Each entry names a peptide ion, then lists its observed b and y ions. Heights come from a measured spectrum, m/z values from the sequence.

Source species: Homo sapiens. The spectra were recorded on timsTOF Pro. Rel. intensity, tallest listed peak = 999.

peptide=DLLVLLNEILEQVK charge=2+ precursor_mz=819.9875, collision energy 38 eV
229.12	462	b2+
246.18	106	y2+
342.20	999	b3+
374.24	145	y3+
441.27	571	b4+
503.28	552	y4+
554.35	328	b5+
616.37	227	y5+
667.44	203	b6+
729.45	397	y6+
781.48	98	b7+
858.49	264	y7+
910.52	309	b8+
972.54	665	y8+
1023.61	98	b9+
1085.62	452	y9+
1136.69	37	b10+
1198.70	233	y10+
1265.74	73	b11+
1297.77	115	y11+
1410.86	43	y12+

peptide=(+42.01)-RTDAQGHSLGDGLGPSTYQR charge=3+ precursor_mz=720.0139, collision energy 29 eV
300.17	320	b2+
303.18	596	y2+
415.19	403	b3+
567.29	441	y4+
751.37	441	y6+
836.91	767	y16++
872.42	999	y17++
929.94	425	y18++

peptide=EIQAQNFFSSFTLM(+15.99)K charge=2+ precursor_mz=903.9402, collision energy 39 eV
294.15	999	y2+
371.19	799	b3+
407.23	902	y3+
442.23	780	b4+
508.28	580	y4+
570.29	374	b5+
655.35	464	y5+
684.33	187	b6+
829.41	329	y7+
831.40	354	b7+
976.48	239	y8+
978.47	483	b8+
1123.55	206	y9+
1237.59	483	y10+
1365.65	251	y11+
1436.69	496	y12+

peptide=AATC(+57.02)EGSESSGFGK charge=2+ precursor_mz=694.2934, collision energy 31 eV
351.20	500	y3+
533.20	510	b5+
711.33	235	y7+
798.36	856	y8+
855.38	999	y9+
984.43	560	y10+

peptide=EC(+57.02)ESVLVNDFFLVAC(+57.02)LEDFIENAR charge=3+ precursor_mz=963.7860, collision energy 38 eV
246.16	334	y2+
290.08	232	b2+
360.20	592	y3+
419.12	171	b3+
489.24	999	y4+
506.16	613	b4+
553.78	450	y9++
602.33	643	y5+
605.22	347	b5+
633.79	484	y10++
669.31	296	y11++
718.31	261	b6+
718.85	540	y12++
749.39	887	y6+
817.38	291	b7+
864.42	832	y7+
922.46	403	y15++
931.42	309	b8+
993.46	244	y8+
1046.45	253	b9+
1106.55	39	y9+
1193.51	111	b10+
1266.58	416	y10+
1337.62	283	y11+
1436.68	249	y12+
1453.67	103	b12+
1549.77	287	y13+

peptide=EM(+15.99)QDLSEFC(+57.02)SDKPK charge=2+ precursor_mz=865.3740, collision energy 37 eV
277.09	793	b2+
372.26	548	y3+
520.17	999	b4+
633.25	251	b5+
720.29	432	b6+
881.42	509	y7+
1097.49	548	y9+
1486.58	284	b12+

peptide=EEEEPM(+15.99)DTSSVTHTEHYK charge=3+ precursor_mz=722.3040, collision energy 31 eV
259.09	483	b2+
388.14	257	b3+
458.22	290	y7++
517.18	265	b4+
576.28	185	y4+
594.79	174	y10++
645.31	248	y11++
677.33	201	y5+
702.82	292	y12++
776.34	237	y13++
814.38	149	y6+
824.87	999	y14++
889.39	268	y15++
915.43	193	y7+
953.91	119	y16++
1018.43	224	y17++
1101.53	207	y9+

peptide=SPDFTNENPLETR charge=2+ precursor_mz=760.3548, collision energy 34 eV
276.17	394	y2+
300.12	999	b3+
405.21	85	y3+
447.19	400	b4+
518.29	155	y4+
548.24	653	b5+
615.35	387	y5+
662.28	185	b6+
729.39	713	y6+
791.32	236	b7+
858.43	99	y7+
905.36	270	b8+
972.47	360	y8+
1002.42	103	b9+
1073.52	351	y9+
1115.50	61	b10+
1220.59	22	y10+
1244.54	79	b11+
1335.62	299	y11+
1345.59	160	b12+

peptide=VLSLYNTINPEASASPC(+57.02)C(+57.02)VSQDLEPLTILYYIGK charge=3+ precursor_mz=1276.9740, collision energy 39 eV
480.28	999	y4+
576.34	313	b5+
590.85	808	y10++
643.34	521	y5+
655.37	930	y11++
690.38	643	b6+
756.43	660	y6+
791.43	408	b7+
869.51	599	y7+
876.97	930	y15++
904.51	226	b8+
1006.52	504	y17++
1018.56	643	b9+
1135.07	791	y19++
1178.58	487	y20++
1180.70	730	y10+
1257.62	695	y22++
1309.74	513	y11+
1315.69	573	b12+
1406.18	443	y25++

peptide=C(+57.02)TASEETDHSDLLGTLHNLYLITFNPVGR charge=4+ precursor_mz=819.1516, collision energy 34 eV
395.71	999	y7++
428.26	376	y4+
542.30	246	y5+
678.24	746	b6+
689.37	292	y6+
790.42	908	y7+
903.50	513	y8+
1016.59	370	y9+
1047.97	409	b19++
1129.51	246	b20++
1179.65	513	y10+

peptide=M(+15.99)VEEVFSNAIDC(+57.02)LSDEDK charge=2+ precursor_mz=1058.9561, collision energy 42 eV
247.11	531	b2+
262.14	434	y2+
376.15	349	b3+
391.18	799	y3+
505.20	786	b4+
506.21	51	y4+
593.24	999	y5+
604.26	191	b5+
706.33	463	y6+
751.33	323	b6+
838.37	349	b7+
866.36	264	y7+
981.38	200	y8+
1023.45	353	b9+
1094.47	289	y9+
1165.50	264	y10+
1279.55	42	y11+
1366.58	225	y12+
1513.65	289	y13+